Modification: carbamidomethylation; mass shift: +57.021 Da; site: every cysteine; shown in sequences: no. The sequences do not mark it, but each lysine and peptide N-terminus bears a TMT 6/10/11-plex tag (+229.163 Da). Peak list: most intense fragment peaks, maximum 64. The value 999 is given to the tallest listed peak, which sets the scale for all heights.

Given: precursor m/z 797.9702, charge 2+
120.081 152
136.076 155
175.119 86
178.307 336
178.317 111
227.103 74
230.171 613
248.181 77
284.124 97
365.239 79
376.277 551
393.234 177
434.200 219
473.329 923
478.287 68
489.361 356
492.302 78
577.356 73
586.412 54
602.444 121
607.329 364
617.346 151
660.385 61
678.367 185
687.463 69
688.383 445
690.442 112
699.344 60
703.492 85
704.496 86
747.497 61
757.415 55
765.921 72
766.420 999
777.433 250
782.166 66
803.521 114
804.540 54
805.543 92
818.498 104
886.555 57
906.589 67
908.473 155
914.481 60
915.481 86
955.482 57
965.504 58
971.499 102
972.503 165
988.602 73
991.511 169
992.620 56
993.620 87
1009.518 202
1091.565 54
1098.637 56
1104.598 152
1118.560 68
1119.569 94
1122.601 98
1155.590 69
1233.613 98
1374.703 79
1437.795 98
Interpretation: YVDAVMTIPK 99%
PTMs: only the fixed ones; Molecular formula: C68[13C]8H125N13[15N]2O19S; Explained intensity: 44%; Cleavages seen: 9 of 9; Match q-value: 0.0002
Matched peaks:
imm. Y 136.076
whole tag 230.171
a(1) 365.239
y(1) 376.277
b(1) 393.234
y(2) 473.329
b(2) 492.302
y(3) 586.412
b(3) 607.329
b(4) 678.367
y(4) 687.463
b(5) 777.433
y(5) 818.498
b(6) 908.473
y(7) 988.602
b(7)-H2O 991.511
b(7) 1009.518
b(8)-H2O 1104.598
b(8) 1122.601
Likely interfering peptide: TQGTAPEGFNYSTTTLLK (3+), giving y(2) 489.361, y(3) 602.444, b(4) 617.346, b(5) 688.383, y(4) 703.492, y(5) 804.540, b(7) 914.481, b(8) 971.499, y(7) 992.620

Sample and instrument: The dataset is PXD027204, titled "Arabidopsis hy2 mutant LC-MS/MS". Material from Arabidopsis thaliana was analysed. Recorded for this sample: strain: Col-4; material: seedlings; genotype: wild type; medium: half-strength Murashige and Skoog, 1% sucrose, agar; fraction: 5. The peptides come from proteins digested with trypsin. Spectra were recorded on Orbitrap Fusion Lumos using HCD fragmentation.